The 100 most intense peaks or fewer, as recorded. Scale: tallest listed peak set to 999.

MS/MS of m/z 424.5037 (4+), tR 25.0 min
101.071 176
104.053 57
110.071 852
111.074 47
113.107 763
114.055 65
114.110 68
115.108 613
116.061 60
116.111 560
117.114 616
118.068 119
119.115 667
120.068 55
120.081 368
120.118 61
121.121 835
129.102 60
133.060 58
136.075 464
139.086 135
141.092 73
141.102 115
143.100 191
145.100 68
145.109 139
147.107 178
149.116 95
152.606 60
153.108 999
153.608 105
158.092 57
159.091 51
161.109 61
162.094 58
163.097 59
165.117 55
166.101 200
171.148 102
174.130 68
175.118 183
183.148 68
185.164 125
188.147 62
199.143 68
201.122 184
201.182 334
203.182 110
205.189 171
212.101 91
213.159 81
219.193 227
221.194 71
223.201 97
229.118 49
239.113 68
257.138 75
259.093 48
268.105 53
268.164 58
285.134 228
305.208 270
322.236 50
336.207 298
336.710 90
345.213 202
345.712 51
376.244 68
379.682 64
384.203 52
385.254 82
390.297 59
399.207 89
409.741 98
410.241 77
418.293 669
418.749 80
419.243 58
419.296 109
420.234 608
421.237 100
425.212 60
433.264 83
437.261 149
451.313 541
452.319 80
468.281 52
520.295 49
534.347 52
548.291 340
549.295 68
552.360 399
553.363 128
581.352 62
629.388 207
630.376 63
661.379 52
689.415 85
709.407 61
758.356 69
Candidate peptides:
1. [iTRAQ8plex]-DQLVVFHTK[iTRAQ8plex]: firm
Modifications: an iTRAQ 8-plex tag on the N-terminus and an iTRAQ 8-plex tag on K9
Formula: C64[13C]14H127N19[15N]2O20
Error: -7.0 ppm
Bonds covered: 8 of 8
Neutral mass: 1693.986 Da
Peak identities: 451.313: y1; 552.360: y2; 689.415: y3; 345.213: y3++; 418.749: y4++; 468.281: y5++; 420.234: b1; 548.291: b2; 661.379: b3; 534.347: y2-H2O; 336.207: y3-H2O++; 409.741: y4-H2O++; 629.388: y8-H2O++; 520.295: a2; 384.203: internal VFH; 101.071: imm. Q; 110.071: imm. H; 305.208: intact tag; 113.107: reporter; 114.110: reporter; 115.108: reporter; 116.111: reporter; 117.114: reporter; 119.115: reporter; 120.118: reporter; 121.121: reporter; 111.074: imm. H isotope; 336.710: y3-H2O++ isotope; 345.712: y3++ isotope; 410.241: y4-H2O++ isotope; 421.237: b1 isotope; 452.319: y1 isotope; 549.295: b2 isotope; 553.363: y2 isotope

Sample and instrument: Enzyme: trypsin. What were the spectra measured on? Q Exactive.